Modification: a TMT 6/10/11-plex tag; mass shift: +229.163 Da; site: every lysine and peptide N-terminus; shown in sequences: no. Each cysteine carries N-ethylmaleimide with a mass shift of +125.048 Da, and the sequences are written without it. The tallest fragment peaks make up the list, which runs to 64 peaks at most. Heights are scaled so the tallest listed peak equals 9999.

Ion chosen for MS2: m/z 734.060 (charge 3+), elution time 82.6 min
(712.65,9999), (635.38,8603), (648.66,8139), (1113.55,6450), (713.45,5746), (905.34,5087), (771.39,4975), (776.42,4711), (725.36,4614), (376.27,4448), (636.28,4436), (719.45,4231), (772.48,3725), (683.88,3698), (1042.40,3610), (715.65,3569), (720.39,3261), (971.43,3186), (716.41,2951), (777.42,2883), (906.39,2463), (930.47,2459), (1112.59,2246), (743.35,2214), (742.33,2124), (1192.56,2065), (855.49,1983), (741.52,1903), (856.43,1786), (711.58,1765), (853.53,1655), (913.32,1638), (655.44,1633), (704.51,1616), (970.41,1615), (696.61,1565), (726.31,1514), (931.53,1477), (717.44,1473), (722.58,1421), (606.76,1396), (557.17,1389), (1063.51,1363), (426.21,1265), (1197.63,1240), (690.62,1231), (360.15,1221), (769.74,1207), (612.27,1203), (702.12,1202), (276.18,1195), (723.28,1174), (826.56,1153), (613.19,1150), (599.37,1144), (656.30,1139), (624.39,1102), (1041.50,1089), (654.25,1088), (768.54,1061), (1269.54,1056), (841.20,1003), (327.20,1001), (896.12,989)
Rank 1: VDIDVPDVNVEGPDMK
Confidence in the match: 0.90
Mods: only the fixed ones
Molecular formula: C90[13C]8H160N20[15N]2O32S
Backbone bonds with an ion: 6 of 15
Protein match: AHNAK nucleoprotein (Ahnak, E9Q616)
Species: Mus musculus
Residues whose order the peaks leave open: V1-I3, D4-V5, P6-V10, P13-M15
Peak labels: 376.27: y1, 426.21: b2-H2O, 557.17: b3, 648.66: b10++, 712.65: b11++, 715.65: y11++, 719.45: y4, 741.52: b12++, 771.39: b5, 776.42: y5, 777.42: y5 M+1, 905.34: y6, 906.39: y6 M+1, 913.32: b15++

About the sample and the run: Derived from Mus musculus. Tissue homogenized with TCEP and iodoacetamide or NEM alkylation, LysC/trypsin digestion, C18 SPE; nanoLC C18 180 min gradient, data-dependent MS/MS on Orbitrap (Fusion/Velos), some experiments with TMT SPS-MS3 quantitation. Protease: trypsin. Spectra from LTQ Orbitrap Velos, fragmentation method CID. The fragment scans are low resolution (about ±0.5 m/z).